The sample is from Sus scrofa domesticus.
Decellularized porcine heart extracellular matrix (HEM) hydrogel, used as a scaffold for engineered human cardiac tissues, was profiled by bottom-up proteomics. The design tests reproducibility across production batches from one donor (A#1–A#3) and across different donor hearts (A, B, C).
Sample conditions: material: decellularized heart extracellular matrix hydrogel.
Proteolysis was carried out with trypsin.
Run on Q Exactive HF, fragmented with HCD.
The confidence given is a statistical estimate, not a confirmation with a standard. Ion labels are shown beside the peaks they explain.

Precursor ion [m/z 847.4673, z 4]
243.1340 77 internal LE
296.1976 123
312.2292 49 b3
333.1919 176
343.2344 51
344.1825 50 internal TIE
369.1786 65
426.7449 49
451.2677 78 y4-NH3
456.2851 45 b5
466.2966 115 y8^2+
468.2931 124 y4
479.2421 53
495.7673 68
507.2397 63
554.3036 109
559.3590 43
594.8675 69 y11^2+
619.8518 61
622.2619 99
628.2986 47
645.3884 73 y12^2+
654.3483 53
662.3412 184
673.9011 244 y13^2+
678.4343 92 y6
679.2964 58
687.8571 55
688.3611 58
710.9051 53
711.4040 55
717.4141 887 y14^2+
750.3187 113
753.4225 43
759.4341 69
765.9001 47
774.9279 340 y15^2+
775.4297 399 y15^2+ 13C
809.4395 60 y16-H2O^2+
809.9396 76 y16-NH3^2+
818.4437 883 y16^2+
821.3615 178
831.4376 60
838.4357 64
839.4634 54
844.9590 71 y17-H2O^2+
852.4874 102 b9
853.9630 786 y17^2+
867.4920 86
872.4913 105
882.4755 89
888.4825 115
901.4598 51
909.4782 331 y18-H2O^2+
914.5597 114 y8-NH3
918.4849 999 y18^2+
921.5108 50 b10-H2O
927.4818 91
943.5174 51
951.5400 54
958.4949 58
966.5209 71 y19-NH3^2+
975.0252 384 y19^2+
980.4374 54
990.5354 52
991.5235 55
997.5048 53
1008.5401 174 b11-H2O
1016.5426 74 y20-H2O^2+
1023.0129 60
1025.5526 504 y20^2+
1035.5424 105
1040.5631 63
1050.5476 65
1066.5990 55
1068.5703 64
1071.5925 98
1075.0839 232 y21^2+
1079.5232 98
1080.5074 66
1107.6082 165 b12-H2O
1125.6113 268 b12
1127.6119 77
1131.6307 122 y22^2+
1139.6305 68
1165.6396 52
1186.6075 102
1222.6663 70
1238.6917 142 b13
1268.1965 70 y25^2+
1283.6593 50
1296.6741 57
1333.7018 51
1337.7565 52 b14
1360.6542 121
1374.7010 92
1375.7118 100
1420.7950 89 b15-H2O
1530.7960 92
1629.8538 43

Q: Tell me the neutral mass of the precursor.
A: 3385.840 Da. Working: subtract the proton mass 1.00728 from the m/z, then multiply by 4.

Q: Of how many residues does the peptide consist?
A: It contains 34 residues.

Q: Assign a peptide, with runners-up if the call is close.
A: VVLGSGPLESSVLVTIEASDSGTGSIPRPIPPVR - almost certain, 99%

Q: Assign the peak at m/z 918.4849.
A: m/z 918.4849: y18^2+, the last 18 residues (EASDSGTGSIPRPIPPVR), charge 2+.